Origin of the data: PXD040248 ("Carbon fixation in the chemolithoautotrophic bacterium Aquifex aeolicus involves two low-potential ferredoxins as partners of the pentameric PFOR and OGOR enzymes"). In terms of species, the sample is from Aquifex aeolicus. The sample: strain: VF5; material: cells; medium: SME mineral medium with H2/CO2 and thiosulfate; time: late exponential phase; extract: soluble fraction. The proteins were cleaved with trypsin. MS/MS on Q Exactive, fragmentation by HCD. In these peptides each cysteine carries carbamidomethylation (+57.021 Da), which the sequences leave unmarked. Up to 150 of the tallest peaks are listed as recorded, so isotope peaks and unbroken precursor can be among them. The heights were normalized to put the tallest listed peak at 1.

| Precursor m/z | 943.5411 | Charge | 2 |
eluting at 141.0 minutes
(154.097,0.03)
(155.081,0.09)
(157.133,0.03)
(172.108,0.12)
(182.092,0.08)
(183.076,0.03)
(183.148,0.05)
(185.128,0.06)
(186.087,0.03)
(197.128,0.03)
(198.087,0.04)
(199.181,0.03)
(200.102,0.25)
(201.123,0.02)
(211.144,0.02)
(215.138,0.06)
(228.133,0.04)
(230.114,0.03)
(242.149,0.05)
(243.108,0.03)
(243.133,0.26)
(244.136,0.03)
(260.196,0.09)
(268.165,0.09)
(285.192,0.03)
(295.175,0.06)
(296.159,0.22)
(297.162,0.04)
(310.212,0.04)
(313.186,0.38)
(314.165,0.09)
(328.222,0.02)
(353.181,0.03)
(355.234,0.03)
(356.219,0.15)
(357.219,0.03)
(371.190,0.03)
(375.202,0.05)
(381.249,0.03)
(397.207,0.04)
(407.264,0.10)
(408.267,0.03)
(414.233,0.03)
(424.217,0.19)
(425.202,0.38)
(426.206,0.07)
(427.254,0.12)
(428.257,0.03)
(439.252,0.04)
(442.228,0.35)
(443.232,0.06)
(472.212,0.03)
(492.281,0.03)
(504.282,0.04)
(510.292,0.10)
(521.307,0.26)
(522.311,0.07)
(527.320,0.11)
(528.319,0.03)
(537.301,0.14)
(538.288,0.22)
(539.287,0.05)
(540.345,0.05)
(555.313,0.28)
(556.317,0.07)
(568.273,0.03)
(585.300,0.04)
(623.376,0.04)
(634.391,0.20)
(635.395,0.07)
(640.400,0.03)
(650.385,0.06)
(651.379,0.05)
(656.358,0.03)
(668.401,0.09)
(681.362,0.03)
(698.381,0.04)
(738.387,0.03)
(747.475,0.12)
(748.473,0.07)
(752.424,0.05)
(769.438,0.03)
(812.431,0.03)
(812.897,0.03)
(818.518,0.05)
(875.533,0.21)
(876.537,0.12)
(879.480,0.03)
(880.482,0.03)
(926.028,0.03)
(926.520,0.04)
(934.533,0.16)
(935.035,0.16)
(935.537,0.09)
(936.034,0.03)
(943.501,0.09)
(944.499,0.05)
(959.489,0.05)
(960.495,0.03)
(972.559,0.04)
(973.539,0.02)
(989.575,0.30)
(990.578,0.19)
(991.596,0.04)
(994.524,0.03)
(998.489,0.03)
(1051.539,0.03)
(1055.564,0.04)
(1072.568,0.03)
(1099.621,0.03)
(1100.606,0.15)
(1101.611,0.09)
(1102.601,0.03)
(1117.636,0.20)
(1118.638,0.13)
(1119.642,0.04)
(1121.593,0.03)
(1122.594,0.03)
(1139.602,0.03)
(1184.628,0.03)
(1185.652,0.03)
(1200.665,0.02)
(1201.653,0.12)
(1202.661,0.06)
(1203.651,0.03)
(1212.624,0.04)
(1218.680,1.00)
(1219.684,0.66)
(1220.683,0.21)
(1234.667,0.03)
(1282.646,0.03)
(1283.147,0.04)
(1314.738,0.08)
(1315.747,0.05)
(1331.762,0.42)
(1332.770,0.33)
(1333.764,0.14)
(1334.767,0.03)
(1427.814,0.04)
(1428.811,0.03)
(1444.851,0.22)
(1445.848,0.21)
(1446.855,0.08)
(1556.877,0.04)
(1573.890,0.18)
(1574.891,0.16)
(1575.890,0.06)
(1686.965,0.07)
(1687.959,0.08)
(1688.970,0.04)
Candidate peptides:
#1 QALELITQNGALLNFLK [0.99]
Precursor mass error: +0.2 ppm
Share of listed intensity explained: 86%
Cleavages seen: 14 of 16
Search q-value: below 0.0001
Protein match: Aconitate hydratase A (aco, O67656)
Precursor neutral mass: 1885.068 Da
Stretches of unproven order: Q1-A2, L16-K17
Ions assigned:
157.133  int(AL-CO)
172.108  a2
182.092  b2-H2O
183.076  b2-NH3
185.128  int(AL)
197.128  int(IT-H2O)
200.102  b2
215.138  int(IT)
228.133  int(LN)
230.114  int(TQ)
242.149  int(GAL)
243.108  int(QN)
243.133  int(LE)
244.136  int(LE) 13C
260.196  y2
285.192  a3
295.175  b3-H2O
296.159  b3-NH3
297.162  b3-NH3 13C
310.212  int(LIT-H2O)
313.186  b3
328.222  int(LIT)
355.234  int(GALL)
356.219  int(LEL)
357.219  int(LEL) 13C
375.202  int(LNF)
407.264  y3
408.267  y3 13C
414.233  a4
424.217  b4-H2O
425.202  b4-NH3
426.206  b4-NH3 13C
427.254  int(ALEL)
428.257  int(ALEL) 13C
442.228  b4
443.232  b4 13C
504.282  y4-NH3
521.307  y4
522.311  y4 13C
527.320  a5
528.319  a5 13C
537.301  b5-H2O
538.288  b5-NH3
539.287  b5-NH3 13C
555.313  b5
556.317  b5 13C
634.391  y5
635.395  y5 13C
640.400  a6
650.385  b6-H2O
668.401  b6
747.475  y6
748.473  y6 13C
752.424  b7-NH3
769.438  b7
818.518  y7
875.533  y8
876.537  y8 13C
934.533  p-H2O++
935.035  p-H2O++ 13C
935.537  p-H2O++ 13C2
936.034  p-H2O++ 13C3
989.575  y9
990.578  y9 13C
994.524  b9-NH3
1051.539  b10-NH3
1100.606  y10-NH3
1101.611  y10-NH3 13C
1117.636  y10
1118.638  y10 13C
1119.642  y10 13C2
1121.593  b11-H2O
1122.594  b11-H2O 13C
1139.602  b11
1200.665  y11-H2O
1201.653  y11-NH3
1202.661  y11-NH3 13C
1218.680  y11
1219.684  y11 13C
1220.683  y11 13C2
1234.667  b12-H2O
1314.738  y12-NH3
1315.747  y12-NH3 13C
1331.762  y12
1332.770  y12 13C
1333.764  y12 13C2
1334.767  y12 13C3
1427.814  y13-NH3
1428.811  y13-NH3 13C
1444.851  y13
1445.848  y13 13C
1446.855  y13 13C2
1556.877  y14-NH3
1573.890  y14
1574.891  y14 13C
1575.890  y14 13C2
1686.965  y15
1687.959  y15 13C
1688.970  y15 13C2